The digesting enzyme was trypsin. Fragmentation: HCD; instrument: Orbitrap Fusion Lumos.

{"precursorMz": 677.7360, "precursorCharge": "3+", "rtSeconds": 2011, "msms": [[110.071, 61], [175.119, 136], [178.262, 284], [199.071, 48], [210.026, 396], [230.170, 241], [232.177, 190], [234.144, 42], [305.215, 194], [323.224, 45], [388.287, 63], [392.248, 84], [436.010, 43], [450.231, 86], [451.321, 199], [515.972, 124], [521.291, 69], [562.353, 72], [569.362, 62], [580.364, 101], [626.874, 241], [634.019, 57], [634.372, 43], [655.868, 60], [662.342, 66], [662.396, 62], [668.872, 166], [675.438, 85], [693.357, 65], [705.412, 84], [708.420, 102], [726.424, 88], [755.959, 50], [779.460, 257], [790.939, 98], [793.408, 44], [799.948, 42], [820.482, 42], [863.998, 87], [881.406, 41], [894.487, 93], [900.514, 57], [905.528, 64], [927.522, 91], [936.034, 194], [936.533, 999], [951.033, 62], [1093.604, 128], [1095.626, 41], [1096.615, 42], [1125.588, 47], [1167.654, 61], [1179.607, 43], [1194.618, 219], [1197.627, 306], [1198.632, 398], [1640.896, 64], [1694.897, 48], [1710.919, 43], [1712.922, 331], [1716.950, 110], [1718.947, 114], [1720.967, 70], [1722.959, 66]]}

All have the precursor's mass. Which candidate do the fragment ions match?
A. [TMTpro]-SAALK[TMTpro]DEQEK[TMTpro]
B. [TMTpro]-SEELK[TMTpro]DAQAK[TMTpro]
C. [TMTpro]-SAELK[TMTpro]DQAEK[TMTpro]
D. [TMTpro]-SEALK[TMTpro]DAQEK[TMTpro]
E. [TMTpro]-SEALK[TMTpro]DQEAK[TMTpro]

D: [TMTpro]-SEALK[TMTpro]DAQEK[TMTpro].

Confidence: 99%
Fragment matches: 305.215 [tag ion], 392.248 [b1], 451.321 [y1], 521.291 [b2], 562.353 [y2-18], 569.362 [b5^2], 580.364 [y2], 626.874 [b6^2], 662.396 [b7^2], 705.412 [b4], 708.420 [y3], 726.424 [b8^2], 755.959 [y8^2], 779.460 [y4], 790.939 [b9^2], 820.482 [y9^2], 894.487 [y5]